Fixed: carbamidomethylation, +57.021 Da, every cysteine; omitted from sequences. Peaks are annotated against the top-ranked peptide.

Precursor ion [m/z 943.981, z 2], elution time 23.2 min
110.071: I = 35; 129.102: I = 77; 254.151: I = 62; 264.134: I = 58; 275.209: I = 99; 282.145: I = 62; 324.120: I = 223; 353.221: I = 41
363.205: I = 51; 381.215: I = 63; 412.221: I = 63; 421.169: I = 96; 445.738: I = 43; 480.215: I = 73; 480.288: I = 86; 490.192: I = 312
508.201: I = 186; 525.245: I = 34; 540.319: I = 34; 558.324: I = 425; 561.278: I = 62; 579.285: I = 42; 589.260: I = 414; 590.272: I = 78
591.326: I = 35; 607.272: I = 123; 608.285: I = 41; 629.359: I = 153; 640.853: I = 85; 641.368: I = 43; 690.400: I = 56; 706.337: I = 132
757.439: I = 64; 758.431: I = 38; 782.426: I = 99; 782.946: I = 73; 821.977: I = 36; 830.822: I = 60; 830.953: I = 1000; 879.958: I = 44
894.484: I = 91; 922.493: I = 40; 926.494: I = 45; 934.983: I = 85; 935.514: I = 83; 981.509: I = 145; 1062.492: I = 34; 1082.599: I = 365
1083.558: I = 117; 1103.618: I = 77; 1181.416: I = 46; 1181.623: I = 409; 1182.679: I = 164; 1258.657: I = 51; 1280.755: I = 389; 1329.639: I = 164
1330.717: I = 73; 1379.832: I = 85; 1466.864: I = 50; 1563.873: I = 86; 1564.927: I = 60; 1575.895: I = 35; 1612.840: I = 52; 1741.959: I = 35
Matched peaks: 275.21 = y2 | 558.32 = y5 | 629.36 = y6 | 894.48 = y8 | 981.51 = y9 | 1181.62 = y11 | 591.33 = y11²⁺ | 640.85 = y12²⁺ | 1563.87 = y15 | 782.43 = y15²⁺ | 830.95 = y16²⁺ | 324.12 = b3 | 421.17 = b4 | 508.20 = b5 | 607.27 = b6 | 706.34 = b7 | 1329.64 = b13 | 129.10 = y1-H2O | 540.32 = y5-H2O | 879.96 = y17-NH3²⁺ | 490.19 = b5-H2O | 589.26 = b6-H2O | 934.98 = p-H2O²⁺ | 264.13 = internal-PPS-H2O | 282.15 = internal-PPS | 381.22 = internal-PPSV | 412.22 = internal-PGEK | 110.07 = Imm-H
Leading candidate: (pyro)-QDPPSVVVTSHQAPGEKK
Confidence: 99%
Molecular formula: C82H131N23O28 | Protein match: Zinc-alpha-2-glycoprotein (AZGP1, P25311) | Location: 204-221 | Protein's organism: Homo sapiens | Measured neutral mass: 1885.947 Da

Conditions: Species of origin: Homo sapiens. Proteins were cut into peptides with trypsin. How were the ions fragmented? By HCD.